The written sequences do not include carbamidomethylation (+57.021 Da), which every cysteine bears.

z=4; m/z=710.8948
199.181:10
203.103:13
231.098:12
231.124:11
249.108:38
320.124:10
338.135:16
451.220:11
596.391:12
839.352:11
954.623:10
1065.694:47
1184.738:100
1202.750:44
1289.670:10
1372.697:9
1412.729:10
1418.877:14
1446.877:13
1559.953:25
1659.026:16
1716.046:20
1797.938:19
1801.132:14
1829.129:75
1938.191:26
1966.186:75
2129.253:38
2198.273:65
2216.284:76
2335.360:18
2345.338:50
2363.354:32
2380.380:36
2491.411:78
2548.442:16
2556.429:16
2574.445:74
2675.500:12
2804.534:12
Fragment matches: y2 +TE (249.108), b5 (596.391), b9 (1065.694), b10 +H (1202.750), b12 +PF (1446.877), b13 +L (1559.953), b14 +V (1659.026), b15 +G (1716.046), b16 +L (1829.129), b17 +H (1966.186), b18 +Y (2129.253), b19 +S (2216.284), b20 +F (2363.354), b21 +Q (2491.411), y2-H2O (231.098), b10-H2O (1184.738), b19-H2O (2198.273), b20-H2O (2345.338), b22-H2O (2574.445), b23-H2O (2675.500), a12 (1418.877), a16 (1801.132), a17 (1938.191), a20 (2335.360), TT internal (203.103)
Interpretation: RNVLLKNVKHPFLVGLHYSFQTTE - 99%
Molecular formula: C132H206N36O34 | Error: +0.1 ppm | Matched intensity: 83% | Taxon: Homo sapiens | Neutral mass: 2839.550 Da

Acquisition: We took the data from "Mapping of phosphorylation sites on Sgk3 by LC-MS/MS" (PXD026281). organism=Homo sapiens. Sample conditions: strain: HEK 293T cells (expression host); material: purified recombinant Sgk3 protein; extract: GluC digest. Proteins were cut into peptides with Glu-C. The instrument in this experiment was Q Exactive. Processing: isotope clusters collapsed and converted to charge 1; other peaks left as measured.